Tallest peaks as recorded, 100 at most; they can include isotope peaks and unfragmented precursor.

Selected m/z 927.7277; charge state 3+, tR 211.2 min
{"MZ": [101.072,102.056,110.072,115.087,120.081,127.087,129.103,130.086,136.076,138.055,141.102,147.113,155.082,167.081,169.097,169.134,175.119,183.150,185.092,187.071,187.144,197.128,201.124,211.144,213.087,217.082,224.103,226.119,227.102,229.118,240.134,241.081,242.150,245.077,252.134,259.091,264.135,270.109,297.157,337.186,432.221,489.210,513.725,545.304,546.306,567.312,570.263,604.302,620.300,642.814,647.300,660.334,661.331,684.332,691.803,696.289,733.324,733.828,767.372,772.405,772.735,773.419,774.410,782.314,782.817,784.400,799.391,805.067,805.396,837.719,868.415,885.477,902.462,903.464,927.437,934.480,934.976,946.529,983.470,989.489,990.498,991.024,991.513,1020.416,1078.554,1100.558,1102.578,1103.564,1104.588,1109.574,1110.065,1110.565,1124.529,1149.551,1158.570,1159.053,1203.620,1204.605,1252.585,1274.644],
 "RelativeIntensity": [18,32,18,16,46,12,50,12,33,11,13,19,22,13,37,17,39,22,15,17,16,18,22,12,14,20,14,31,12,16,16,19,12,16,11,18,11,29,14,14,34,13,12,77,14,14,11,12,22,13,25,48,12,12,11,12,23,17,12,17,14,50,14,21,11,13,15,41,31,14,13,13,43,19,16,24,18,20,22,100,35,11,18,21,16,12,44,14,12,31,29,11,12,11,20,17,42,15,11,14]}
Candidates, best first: {"DGPPS(+79.97)ALGS(+79.97)RES(+79.97)LATLSELDLGAER": "probable, 95%"}
Calculated monoisotopic mass: 2780.1708 Da
Precursor error: -3.4 ppm
From protein: RAS protein activator like-3 (RASAL3, Q86YV0)
Organism: Homo sapiens
Neutral mass: 2780.161 Da
Ion assignments:
* 175.119 = y1 +R
* 432.221 = y4 +GAE
* 545.304 = y5 +L
* 660.334 = y6 +D
* 773.419 = y7 +L
* 902.462 = y8 +E
* 989.489 = y9 +S
* 1102.578 = y10 +L
* 1203.620 = y11 +T
* 1274.644 = y12 +A
* 1124.529 = y20^2+
* 270.109 = b3 +DGP
* 983.470 = y18-H3PO4^2+
* 620.300 = b7-H3PO4
* 242.150 = ALG internal
* 252.134 = GPP internal
* 102.056 = immonium E
* 546.306 = y5 13C
* 903.464 = y8 13C
* 990.498 = y9 13C

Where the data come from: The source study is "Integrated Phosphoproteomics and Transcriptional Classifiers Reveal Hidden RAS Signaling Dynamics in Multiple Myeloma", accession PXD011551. This sample is of Homo sapiens origin. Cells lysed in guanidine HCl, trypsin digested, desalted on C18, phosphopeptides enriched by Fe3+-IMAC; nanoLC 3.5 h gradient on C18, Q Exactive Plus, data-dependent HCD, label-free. Sample details: health: multiple myeloma; strain: MM.1S; extract: phosphopeptide enrichment (Fe3+-IMAC). The enzyme used for digestion was trypsin. Run on Q Exactive Plus, fragmented with HCD.